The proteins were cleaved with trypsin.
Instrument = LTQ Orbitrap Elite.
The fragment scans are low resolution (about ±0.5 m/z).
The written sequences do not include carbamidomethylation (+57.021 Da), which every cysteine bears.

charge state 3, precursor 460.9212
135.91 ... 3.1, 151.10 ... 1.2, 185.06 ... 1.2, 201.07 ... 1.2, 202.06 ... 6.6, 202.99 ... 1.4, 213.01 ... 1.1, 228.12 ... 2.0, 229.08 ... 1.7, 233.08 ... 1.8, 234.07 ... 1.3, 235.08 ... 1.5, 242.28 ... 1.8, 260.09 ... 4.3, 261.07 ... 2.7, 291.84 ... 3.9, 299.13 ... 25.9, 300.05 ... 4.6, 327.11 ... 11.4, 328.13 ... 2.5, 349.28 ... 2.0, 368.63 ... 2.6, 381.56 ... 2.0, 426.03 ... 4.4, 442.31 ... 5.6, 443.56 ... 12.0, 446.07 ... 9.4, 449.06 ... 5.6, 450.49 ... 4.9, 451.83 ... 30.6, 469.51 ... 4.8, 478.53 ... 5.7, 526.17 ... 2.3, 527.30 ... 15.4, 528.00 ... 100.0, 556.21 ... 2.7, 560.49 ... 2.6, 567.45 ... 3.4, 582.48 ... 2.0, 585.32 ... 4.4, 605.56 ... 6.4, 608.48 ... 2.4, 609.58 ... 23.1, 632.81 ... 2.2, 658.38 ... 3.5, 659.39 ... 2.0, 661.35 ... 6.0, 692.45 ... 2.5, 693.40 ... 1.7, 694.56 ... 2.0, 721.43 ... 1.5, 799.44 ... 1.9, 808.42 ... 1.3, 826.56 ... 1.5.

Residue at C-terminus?
K = lysine.

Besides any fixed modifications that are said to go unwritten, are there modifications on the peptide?
Yes, report a SILAC label on K10 and a SILAC label on K11.

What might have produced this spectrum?
YYVEEDVSIK(+4)K(+4) (confident)

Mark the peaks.
528.00 → y9++
299.13 → a2
609.58 → y10++
527.30 → a4
327.11 → b2
478.53 → y8++
291.84 → y5++
582.48 → y5
826.56 → y7

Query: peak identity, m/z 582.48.
You are looking at y5 at m/z 582.48, which corresponds to the last 5 residues (VSIKK), charge 1+.

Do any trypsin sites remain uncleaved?
Zero.